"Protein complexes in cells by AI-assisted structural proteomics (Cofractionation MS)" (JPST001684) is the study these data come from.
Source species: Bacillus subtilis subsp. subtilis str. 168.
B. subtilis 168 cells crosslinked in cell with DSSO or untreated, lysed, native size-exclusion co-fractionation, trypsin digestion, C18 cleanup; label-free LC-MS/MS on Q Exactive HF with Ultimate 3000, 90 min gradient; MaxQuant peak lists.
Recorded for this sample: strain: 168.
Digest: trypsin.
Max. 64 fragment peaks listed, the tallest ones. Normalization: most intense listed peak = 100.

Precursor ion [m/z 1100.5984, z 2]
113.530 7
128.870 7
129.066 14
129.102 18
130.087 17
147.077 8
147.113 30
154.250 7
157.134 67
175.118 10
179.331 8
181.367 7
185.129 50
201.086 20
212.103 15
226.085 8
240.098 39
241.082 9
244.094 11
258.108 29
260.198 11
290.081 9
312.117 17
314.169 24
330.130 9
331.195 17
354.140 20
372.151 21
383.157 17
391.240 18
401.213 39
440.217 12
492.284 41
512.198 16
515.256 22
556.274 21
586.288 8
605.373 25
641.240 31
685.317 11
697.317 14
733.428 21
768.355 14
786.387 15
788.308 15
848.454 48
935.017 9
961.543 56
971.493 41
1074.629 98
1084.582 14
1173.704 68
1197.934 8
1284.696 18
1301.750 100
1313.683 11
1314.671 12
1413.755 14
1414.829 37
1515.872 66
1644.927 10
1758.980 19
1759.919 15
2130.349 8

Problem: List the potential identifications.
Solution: AIEQNETLQVLLDQLTMLK
Reliability: 99%
Alternatives: -

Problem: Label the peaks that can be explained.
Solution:
147.113: y(1)
260.198: y(2)
391.240: y(3)
492.284: y(4)
605.373: y(5)
733.428: y(6)
848.454: y(7)
961.543: y(8)
1074.629: y(9)
1173.704: y(10)
1301.750: y(11)
1414.829: y(12)
1515.872: y(13)
1644.927: y(14)
1758.980: y(15)
185.129: b(2)
314.169: b(3)
556.274: b(5)
685.317: b(6)
129.102: y(1)-H2O
130.087: y(1)-NH3
935.017: y(16)-H2O^2
768.355: b(7)-H2O
157.134: a(2)
240.098: internal-EQ-H2O
244.094: internal-NE
258.108: internal-EQ
354.140: internal-EQN-H2O
372.151: internal-EQN

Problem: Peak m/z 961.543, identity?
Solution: m/z 961.543 = y(8); the last 8 residues (LDQLTMLK), charge 1+.

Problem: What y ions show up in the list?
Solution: y1, y2, y3, y4, y5, y6, y7, y8, y9, y10, y11, y12, y13, y14 and y15.

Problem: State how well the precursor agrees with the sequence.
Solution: The calculated m/z comes out at 1100.5983, for an error of +0.1 ppm.